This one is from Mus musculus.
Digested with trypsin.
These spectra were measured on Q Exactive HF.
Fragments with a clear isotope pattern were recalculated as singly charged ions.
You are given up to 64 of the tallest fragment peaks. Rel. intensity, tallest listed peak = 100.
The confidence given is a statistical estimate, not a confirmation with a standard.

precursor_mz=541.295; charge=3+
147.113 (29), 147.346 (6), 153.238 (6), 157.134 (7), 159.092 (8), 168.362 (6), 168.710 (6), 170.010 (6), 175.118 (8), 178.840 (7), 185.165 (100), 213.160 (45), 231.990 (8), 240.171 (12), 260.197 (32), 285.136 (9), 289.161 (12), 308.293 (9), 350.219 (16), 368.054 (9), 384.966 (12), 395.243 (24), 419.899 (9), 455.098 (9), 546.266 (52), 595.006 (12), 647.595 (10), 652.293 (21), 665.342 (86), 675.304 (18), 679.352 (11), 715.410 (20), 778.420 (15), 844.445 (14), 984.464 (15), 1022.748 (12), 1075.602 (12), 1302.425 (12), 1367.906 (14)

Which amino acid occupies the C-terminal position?
K (lysine).

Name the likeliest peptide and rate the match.
VIHWELENNQVLK (confidence 0.99)

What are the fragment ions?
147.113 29 y1
147.346 6 ?
153.238 6 ?
157.134 7 ?
159.092 8 imm(W)
168.362 6 ?
168.710 6 ?
170.010 6 ?
175.118 8 ?
178.840 7 ?
185.165 100 a2
213.160 45 b2
231.990 8 ?
240.171 12 ?
260.197 32 y2
285.136 9 ?
289.161 12 ?
308.293 9 ?
350.219 16 b3
368.054 9 ?
384.966 12 ?
395.243 24 ?
419.899 9 ?
455.098 9 ?
546.266 52 ?
595.006 12 ?
647.595 10 ?
652.293 21 ?
665.342 86 b5
675.304 18 ?
679.352 11 ?
715.410 20 y6
778.420 15 b6
844.445 14 y7
984.464 15 ?
1022.748 12 ?
1075.602 12 ?
1302.425 12 ?
1367.906 14 ?

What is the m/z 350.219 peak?
At m/z 350.219: b3, corresponding to the first 3 residues (VIH), charge 1+.

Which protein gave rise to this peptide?
Elongator complex protein 2 (Elp2, Q91WG4), residues 87 to 99; the same sequence is also encoded elsewhere (other genes: 1).

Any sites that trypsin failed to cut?
There are none.